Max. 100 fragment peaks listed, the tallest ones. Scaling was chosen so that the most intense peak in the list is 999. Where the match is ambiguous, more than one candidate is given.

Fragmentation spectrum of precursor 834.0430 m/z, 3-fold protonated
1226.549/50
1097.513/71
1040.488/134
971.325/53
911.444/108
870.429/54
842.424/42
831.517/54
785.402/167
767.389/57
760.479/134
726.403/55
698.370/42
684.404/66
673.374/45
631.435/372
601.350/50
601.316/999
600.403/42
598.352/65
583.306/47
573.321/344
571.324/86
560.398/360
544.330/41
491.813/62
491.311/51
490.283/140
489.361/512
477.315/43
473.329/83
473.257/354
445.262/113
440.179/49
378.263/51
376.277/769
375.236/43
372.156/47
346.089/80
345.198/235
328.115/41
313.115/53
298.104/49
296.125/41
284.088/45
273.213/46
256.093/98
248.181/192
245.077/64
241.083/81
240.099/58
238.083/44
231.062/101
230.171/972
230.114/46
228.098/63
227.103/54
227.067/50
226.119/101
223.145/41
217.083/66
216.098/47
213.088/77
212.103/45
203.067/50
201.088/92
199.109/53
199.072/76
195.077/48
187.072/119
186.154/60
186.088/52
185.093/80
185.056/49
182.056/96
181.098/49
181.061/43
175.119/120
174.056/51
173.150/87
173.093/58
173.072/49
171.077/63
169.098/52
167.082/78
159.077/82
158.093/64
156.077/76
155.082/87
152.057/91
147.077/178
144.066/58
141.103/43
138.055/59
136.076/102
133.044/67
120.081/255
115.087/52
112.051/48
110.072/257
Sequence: (+229.16)-DQQPSGS(+79.97)EGEDDDAEAALK(+229.16)
Estimated probability: 98%
Modified residues: a TMT 6/10/11-plex tag on the N-terminus, phosphorylation on S7 and a TMT 6/10/11-plex tag on K19
Formula: C93[13C]8H161N24[15N]2O45P
Calculated monoisotopic mass: 2499.1056 Da
Precursor mass error: +0.6 ppm
Share of listed intensity explained: 60%
Bonds covered: 12 of 18
Taxon: Mus musculus
Measured neutral mass: 2499.107 Da
Ion assignments:
m/z 159.077: int EG-CO
m/z 167.082: int PS-H2O
m/z 173.093: int AE-CO
m/z 185.093: int PS
m/z 187.072: int EG
m/z 201.088: int AE
m/z 203.067: int DD-CO
m/z 217.083: int ED-CO
m/z 226.119: int QP
m/z 227.067: int ED-H2O
m/z 230.171: intact tag
m/z 231.062: int DD
m/z 245.077: int ED
m/z 345.198: b1
m/z 346.089: int DDD
m/z 376.277: y1
m/z 445.262: a2
m/z 473.257: b2
m/z 489.361: y2
m/z 560.398: y3
m/z 573.321: a3
m/z 583.306: b3-H2O
m/z 601.316: b3
m/z 631.435: y4
m/z 698.370: b4
m/z 760.479: y5
m/z 767.389: b5-H2O
m/z 785.402: b5
m/z 831.517: y6
m/z 842.424: b6
m/z 911.444: b7-H3PO4
m/z 1040.488: b8-H3PO4
m/z 1097.513: b9-H3PO4
m/z 1226.549: b10-H3PO4

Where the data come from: Biological source: Mus musculus.